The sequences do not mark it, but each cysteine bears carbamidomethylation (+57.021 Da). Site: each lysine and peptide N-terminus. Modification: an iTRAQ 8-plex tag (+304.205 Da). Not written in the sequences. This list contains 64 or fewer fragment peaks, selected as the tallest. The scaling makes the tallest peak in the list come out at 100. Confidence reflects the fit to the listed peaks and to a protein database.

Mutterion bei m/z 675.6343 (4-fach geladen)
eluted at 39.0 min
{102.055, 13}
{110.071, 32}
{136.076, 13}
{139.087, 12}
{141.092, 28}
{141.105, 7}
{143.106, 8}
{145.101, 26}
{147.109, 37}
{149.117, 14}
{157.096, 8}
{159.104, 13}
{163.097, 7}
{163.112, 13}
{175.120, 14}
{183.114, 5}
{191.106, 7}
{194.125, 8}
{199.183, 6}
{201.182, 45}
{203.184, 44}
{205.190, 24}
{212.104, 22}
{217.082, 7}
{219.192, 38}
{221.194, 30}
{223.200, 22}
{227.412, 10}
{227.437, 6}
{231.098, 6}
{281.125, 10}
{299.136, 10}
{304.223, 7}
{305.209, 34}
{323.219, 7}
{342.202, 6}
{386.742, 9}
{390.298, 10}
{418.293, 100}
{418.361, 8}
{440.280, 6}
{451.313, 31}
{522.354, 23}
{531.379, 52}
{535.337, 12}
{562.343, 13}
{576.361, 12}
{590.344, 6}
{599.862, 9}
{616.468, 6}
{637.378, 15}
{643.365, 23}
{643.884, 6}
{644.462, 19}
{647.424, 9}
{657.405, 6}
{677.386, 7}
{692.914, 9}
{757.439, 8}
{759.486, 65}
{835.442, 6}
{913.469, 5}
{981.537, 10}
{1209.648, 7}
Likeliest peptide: ILLDPNSEEVSEKDAK (very strong, 99%)
Modified residues: only the fixed ones | Molecular formula: C97[13C]21H199N28[15N]3O39 | Monoisotopic mass: 2698.5157 Da | Error: -2.8 ppm | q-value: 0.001 | Protein's organism: Capra hircus
Fragment annotation: {"102.06": "immonium E", "305.21": "intact tag", "342.20": "int. LLD", "390.30": "a1", "418.29": "b1", "451.31": "y1", "522.35": "y2", "531.38": "b2", "535.34": "y4(2+)", "599.86": "y5(2+)", "616.47": "a3", "637.38": "y3", "644.46": "b3", "692.91": "y7(2+)", "757.44": "y8(2+)", "759.49": "b4"}

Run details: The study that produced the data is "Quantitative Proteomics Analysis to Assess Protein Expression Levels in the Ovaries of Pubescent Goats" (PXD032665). The biological material was derived from Capra hircus. Conditions of this sample: strain: Anhui white goat; material: ovary; itraq mix: prepubertal and pubertal ovaries. The proteins were cleaved with trypsin. Data acquired on Q Exactive HF.